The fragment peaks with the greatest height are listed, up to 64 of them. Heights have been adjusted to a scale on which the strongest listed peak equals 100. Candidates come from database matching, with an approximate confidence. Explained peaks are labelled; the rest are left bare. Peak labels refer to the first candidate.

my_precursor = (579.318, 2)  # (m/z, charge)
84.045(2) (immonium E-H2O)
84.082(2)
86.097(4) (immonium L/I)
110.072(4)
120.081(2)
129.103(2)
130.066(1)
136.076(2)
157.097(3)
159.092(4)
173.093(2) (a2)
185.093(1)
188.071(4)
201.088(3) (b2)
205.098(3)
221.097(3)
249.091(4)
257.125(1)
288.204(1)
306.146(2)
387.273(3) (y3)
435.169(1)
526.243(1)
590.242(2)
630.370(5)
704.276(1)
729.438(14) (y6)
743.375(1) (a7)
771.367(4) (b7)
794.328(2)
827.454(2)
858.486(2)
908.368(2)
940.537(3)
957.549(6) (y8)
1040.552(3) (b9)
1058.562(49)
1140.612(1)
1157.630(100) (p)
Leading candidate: AELDGRELRV [very likely, 90%]
Modifications: none
Chemical formula: C48H84N16O17
Bond coverage: 4 of 9
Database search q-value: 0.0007
Observed mass: 1156.621 Da

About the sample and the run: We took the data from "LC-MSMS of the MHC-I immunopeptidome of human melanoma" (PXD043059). Source species: Homo sapiens. Experimental condition: extract: MHC class I immunoprecipitated peptides. Enzyme: none (no digestion step). Instrument = orbitrap.